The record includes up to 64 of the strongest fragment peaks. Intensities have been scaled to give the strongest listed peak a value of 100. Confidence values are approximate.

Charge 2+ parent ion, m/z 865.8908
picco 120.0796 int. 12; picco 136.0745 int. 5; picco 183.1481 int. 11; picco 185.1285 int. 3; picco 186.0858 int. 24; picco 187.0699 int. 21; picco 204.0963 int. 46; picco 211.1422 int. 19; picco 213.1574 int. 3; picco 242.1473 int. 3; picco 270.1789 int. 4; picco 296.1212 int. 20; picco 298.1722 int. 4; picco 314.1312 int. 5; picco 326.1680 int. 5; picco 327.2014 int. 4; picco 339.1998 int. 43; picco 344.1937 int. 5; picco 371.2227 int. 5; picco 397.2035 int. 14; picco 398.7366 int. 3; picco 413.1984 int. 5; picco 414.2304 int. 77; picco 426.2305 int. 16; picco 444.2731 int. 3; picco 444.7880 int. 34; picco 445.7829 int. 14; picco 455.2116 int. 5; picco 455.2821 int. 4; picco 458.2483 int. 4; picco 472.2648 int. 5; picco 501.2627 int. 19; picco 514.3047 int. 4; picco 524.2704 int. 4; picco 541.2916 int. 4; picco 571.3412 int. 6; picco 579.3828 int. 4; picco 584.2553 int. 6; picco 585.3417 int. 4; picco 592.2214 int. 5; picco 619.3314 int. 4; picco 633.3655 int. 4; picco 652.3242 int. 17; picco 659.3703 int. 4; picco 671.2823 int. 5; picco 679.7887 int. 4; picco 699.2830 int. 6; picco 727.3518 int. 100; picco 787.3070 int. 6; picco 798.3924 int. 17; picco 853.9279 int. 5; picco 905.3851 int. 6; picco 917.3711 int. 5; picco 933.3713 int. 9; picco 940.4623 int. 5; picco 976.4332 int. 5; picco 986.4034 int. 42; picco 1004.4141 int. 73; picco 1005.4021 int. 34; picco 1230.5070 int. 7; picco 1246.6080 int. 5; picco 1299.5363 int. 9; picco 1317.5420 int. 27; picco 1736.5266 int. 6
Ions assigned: 204.0963 (y(2) +QG), 414.2304 (y(4) +PL), 501.2627 (y(5) +S), 727.3518 (y(7) +PE), 798.3924 (y(8) +A), 298.1722 (b(3) +SPL), 413.1984 (b(4) +D), 671.2823 (b(6) +EE), 933.3713 (b(8) +DF), 1004.4141 (b(9) +A), 1230.5070 (b(11) +PE), 1317.5420 (b(12) +S), 186.0858 (y(2)-H2O), 187.0699 (y(2)-NH3), 397.2035 (y(4)-NH3), 986.4034 (b(9)-H2O), 1299.5363 (b(12)-H2O), 270.1789 (a(3)), 905.3851 (a(8)), 183.1481 (internal PL-CO), 211.1422 (internal PL), 242.1473 (internal LQ), 296.1212 (internal PES-H2O), 314.1312 (internal PES), 326.1680 (internal PLD), 339.1998 (internal PLQ), 426.2305 (internal SPLQ), 455.2116 (internal PLDE), 524.2704 (internal PESPL), 584.2553 (internal PLDEE), 652.3242 (internal PESPLQ), 120.0796 (F immonium)
Top candidate: SPLDEEDFAPESPLQG
Certainty: 99%
PTMs: none | Monoisotopic mass: 1729.7683 Da | Cleavages seen: 8 of 15 | From protein: FMRFamide-like neuropeptides 11 (flp-11, Q21156) | Organism: Caenorhabditis elegans | Order taken from the database: S1-L3, D7-F8, P10-E11, P13-L14, Q15-G16

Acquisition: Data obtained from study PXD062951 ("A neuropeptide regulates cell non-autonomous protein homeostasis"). The sample analysed here came from Caenorhabditis elegans. Sample conditions: material: whole worms (adult hermaphrodites); time: day 2 of adulthood; medium: liquid culture with E. coli OP50; extract: methanol/water/acetic acid peptide extract, delipidated, size-excluded, C18 desalted. The workflow contained no protease digestion step. The spectra were recorded on Q Exactive.